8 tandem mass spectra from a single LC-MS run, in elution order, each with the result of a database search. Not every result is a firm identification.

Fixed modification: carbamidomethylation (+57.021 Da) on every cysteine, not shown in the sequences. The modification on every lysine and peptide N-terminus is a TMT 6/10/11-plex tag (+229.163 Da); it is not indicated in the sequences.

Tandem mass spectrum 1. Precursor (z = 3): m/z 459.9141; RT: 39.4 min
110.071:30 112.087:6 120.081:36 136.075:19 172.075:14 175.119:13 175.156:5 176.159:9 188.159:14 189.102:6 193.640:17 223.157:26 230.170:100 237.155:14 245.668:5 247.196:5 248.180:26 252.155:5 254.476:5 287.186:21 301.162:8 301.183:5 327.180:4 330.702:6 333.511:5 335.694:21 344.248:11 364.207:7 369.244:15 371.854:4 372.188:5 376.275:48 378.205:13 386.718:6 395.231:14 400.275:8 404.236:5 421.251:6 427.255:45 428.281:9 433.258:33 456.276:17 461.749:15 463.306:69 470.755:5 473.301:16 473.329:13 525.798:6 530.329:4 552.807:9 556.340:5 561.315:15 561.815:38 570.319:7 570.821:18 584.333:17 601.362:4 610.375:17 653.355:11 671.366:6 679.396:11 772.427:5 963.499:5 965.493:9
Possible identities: {"RSQS(ph)FSK": 0.99}
Fragment assignments:
immonium R-NH3	112.087
immonium F	120.081
b(1)++	193.640
whole tag	230.170
b(2)++	237.155
b(3)++	301.183
b(4)-H3PO4++	335.694
y(1)+	376.275
precursor-H3PO4+++	427.255
b(2)-NH3+	456.276
y(2)+	463.306
b(2)+	473.301
b(3)-NH3+	584.333
b(3)+	601.362
y(3)+	610.375
y(4)-H3PO4+	679.396

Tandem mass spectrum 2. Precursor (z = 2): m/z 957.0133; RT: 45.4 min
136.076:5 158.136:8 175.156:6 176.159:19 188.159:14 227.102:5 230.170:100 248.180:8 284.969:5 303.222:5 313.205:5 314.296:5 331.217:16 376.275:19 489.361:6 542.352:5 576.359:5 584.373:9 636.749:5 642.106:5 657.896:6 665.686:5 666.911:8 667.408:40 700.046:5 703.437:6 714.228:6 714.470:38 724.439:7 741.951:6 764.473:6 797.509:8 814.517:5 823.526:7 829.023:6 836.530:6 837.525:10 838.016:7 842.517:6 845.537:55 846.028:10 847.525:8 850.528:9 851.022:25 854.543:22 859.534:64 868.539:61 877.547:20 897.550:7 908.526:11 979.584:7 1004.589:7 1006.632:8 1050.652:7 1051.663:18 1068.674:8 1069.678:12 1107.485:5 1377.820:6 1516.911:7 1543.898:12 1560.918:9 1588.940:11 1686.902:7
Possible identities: {"TPRT(ph)PRT(ph)PQLK": 0.95}
Fragment assignments:
whole tag	230.170
a(1)+	303.222
b(1)+	331.217
y(1)+	376.275
y(2)+	489.361
b(3)+	584.373
b(4)-H3PO4+	667.408
y(4)+	714.470
y(5)-H3PO4+	797.509
y(7)-H3PO4+	1050.652

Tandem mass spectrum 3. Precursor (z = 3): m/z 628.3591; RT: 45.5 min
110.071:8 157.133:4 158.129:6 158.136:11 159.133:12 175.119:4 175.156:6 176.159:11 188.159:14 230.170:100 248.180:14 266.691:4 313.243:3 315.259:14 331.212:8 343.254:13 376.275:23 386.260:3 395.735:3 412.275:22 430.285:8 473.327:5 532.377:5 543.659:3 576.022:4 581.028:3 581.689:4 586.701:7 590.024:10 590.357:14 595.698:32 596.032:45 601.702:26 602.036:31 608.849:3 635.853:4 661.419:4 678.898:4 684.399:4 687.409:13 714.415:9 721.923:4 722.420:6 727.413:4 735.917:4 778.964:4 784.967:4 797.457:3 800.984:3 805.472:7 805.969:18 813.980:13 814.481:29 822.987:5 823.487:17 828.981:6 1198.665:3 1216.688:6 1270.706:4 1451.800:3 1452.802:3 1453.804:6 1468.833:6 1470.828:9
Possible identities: {"IS(ph)PKEEERK": 0.99}
Fragment assignments:
whole tag	230.170
y(2)++	266.691
a(1)+	315.259
y(3)++	331.212
b(1)+	343.254
y(1)+	376.275
y(4)++	395.735
b(2)-H3PO4+	412.275
y(2)+	532.377
precursor-H3PO4+++	595.698
precursor-H3PO4+++ isotope	596.032
y(3)+	661.419
y(7)-NH3++	678.898
y(7)++	687.409
y(8)-H3PO4++	721.923
y(8)-H3PO4++ isotope	722.420

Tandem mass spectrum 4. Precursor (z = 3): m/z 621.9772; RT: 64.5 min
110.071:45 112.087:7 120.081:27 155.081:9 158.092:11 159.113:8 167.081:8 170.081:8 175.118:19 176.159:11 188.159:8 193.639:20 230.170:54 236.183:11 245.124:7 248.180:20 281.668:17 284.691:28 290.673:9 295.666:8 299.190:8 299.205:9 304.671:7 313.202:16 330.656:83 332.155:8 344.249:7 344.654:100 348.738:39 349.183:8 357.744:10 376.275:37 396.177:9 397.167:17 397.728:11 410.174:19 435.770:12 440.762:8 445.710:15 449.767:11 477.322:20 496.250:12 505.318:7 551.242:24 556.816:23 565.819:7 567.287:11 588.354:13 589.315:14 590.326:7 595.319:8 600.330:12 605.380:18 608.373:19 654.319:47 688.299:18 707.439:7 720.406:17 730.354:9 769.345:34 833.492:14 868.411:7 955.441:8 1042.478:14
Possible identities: {"RLS(ph)GVSSVDSAFSSR": 0.99}
Fragment assignments:
immonium R-NH3	112.087
immonium F	120.081
y(1)-NH3+	158.092
y(1)+	175.118
b(1)++	193.639
whole tag	230.170
y(2)-NH3+	245.124
b(3)-H3PO4++	284.691
b(4)-H3PO4++	313.202
y(3)-NH3+	332.155
y(3)+	349.183
b(7)-H3PO4++	449.767
y(4)+	496.250
b(9)-H3PO4++	556.816
y(5)+	567.287
precursor-H3PO4+++	589.315
b(10)-H3PO4++	600.330
y(6)+	654.319
y(7)+	769.345
y(8)+	868.411
y(9)+	955.441
y(10)+	1042.478

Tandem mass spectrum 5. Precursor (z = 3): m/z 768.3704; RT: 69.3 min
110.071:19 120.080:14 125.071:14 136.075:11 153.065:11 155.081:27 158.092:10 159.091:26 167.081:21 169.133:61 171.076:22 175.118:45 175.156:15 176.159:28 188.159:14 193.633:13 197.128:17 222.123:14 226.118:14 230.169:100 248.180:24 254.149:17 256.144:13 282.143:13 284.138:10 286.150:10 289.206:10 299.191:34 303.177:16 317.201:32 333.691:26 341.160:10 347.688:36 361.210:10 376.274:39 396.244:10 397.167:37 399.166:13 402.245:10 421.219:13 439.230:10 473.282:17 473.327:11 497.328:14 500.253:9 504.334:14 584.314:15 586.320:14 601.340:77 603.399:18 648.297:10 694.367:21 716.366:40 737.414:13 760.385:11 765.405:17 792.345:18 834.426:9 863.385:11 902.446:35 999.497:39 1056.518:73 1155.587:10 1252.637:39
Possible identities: {"S(ph)PPGSGASTPVGPWDQAVQR": 0.95, "SPPGS(ph)GASTPVGPWDQAVQR": 0.05}
Same sequence; the site is what is uncertain.
Fragment assignments for the leading candidate:
int PG	155.081
y(1)-NH3+	158.092
immonium W	159.091
int PV-CO	169.133
y(1)+	175.118
int PV	197.128
whole tag	230.169
int PVG	254.149
int PW-CO	256.144
int PW	284.138
y(2)-NH3+	286.150
y(2)+	303.177
int GPW	341.160
b(2)-H3PO4+	396.244
b(1)+	397.167
int PWD	399.166
y(3)+	402.245
y(4)+	473.282
y(8)++	500.253
y(5)-NH3+	584.314
y(5)+	601.340
b(4)+	648.297
b(6)-H3PO4+	694.367
y(6)+	716.366
b(7)-H3PO4+	765.405
b(6)+	792.345
b(7)+	863.385
y(7)+	902.446
y(8)+	999.497
y(9)+	1056.518
y(10)+	1155.587
y(11)+	1252.637

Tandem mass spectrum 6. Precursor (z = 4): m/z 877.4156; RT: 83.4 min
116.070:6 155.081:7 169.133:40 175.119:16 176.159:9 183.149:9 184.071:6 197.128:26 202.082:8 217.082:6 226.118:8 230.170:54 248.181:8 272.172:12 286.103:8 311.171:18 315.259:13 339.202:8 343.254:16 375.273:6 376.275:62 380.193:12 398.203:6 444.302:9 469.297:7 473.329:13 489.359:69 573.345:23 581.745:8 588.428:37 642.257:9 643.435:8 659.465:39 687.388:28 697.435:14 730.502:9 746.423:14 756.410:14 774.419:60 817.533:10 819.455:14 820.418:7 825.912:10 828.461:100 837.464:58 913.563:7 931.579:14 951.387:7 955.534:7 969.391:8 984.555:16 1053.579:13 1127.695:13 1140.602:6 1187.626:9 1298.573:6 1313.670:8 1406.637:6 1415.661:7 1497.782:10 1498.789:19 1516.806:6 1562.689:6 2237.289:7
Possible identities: {"TLENSPIS(ph)SCDTS(ph)DTEGPVPVNSAAVLK": 0.30, "TLENSPIS(ph)SCDTSDT(ph)EGPVPVNSAAVLK": 0.20, "TLENSPIS(ph)SCDT(ph)SDTEGPVPVNSAAVLK": 0.20, "TLENSPISS(ph)CDTS(ph)DTEGPVPVNSAAVLK": 0.10}
Same sequence; the site is what is uncertain.
Fragment assignments for the leading candidate:
whole tag	230.170
int PVN	311.171
y(1)+	376.275
int PVNS	398.203
b(2)+	444.302
y(2)+	489.359
b(3)+	573.345
y(3)+	588.428
y(4)+	659.465
b(4)+	687.388
y(5)+	730.502
a(5)+	746.423
b(5)-H2O+	756.410
b(5)+	774.419
y(6)+	817.533
y(7)-H2O+	913.563
y(7)+	931.579
b(7)+	984.555
b(8)-H3PO4+	1053.579
y(9)+	1127.695
b(9)-H3PO4+	1140.602
b(11)-H3PO4+	1415.661

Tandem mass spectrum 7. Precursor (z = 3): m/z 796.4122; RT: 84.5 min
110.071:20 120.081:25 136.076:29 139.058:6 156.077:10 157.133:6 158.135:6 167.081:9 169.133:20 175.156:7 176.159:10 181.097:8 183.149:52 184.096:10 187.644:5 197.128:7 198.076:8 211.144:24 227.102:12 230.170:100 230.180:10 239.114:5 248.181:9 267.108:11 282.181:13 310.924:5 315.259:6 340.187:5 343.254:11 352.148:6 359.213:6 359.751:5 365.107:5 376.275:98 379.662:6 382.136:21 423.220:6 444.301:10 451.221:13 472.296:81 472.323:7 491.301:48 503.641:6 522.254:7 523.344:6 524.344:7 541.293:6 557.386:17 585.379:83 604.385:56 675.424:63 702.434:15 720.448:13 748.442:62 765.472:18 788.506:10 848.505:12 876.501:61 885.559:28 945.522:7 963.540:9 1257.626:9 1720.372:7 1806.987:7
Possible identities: {"LEIYQSS(ph)QDEPIALDK": 0.70, "LEIYQS(ph)SQDEPIALDK": 0.25}
Same sequence; the site is what is uncertain.
Fragment assignments for the leading candidate:
immonium Y	136.076
int PI-CO	183.149
int PI	211.144
int EP	227.102
whole tag	230.170
int PIA	282.181
a(1)+	315.259
int EPI	340.187
b(1)+	343.254
y(1)+	376.275
a(2)+	444.301
b(2)+	472.296
y(2)+	491.301
a(3)+	557.386
b(3)+	585.379
y(3)+	604.385
y(4)+	675.424
a(4)+	720.448
b(4)+	748.442
y(5)+	788.506
a(5)+	848.505
b(5)+	876.501
y(6)+	885.559
b(6)-H2O+	945.522
b(6)+	963.540

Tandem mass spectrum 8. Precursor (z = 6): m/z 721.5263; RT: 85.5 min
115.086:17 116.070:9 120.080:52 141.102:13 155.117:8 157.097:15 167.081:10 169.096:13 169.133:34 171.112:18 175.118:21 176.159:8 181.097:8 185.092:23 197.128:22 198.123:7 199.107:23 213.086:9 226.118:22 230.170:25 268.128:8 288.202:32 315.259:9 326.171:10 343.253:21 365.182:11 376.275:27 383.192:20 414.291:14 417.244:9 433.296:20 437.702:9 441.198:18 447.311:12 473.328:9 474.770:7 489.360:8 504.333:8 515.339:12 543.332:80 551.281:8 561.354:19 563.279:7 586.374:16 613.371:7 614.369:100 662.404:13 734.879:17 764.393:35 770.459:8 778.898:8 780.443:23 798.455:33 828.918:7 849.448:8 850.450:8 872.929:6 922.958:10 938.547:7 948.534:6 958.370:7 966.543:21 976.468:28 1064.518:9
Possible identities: {"LAEAPSPAPTPSPTPVEDLGPQTSTSPGRLS(ph)PDFAEELR": 0.85}
Fragment assignments:
immonium F	120.080
int AP-CO	141.102
int PS-CO	157.097
int PS-H2O	167.081
int AP	169.096
int PV-CO	169.133
int LG	171.112
y(1)+	175.118
int PT-H2O	181.097
int PS	185.092
int PV	197.128
int PQ-CO	198.123
int PT	199.107
int PD	213.086
int PQ	226.118
whole tag	230.170
y(2)+	288.202
a(1)+	315.259
int PVE	326.171
b(1)+	343.253
int PTPS	383.192
b(2)+	414.291
y(3)+	417.244
int PVED	441.198
a(3)+	515.339
b(3)+	543.332
int PSPAPT	551.281
a(4)+	586.374
b(4)+	614.369
y(13)-H3PO4++	734.879
y(6)+	764.393
a(6)+	770.459
b(6)-H2O+	780.443
b(6)+	798.455
y(15)-H3PO4++	828.918
y(17)-H3PO4++	922.958
a(8)+	938.547
b(8)-H2O+	948.534
b(8)+	966.543
y(8)+	976.468

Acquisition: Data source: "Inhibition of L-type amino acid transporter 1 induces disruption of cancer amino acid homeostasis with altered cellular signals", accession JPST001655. Taxonomy: Homo sapiens. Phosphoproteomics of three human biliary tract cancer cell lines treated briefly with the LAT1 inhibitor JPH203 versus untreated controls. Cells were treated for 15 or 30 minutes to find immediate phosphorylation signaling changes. Sample details: material: biliary tract cancer cells; strain: KKU-213; time: 30 min; extract: Fe(III)-IMAC phosphopeptide enrichment. The digestion used trypsin. Which instrument? Q Exactive.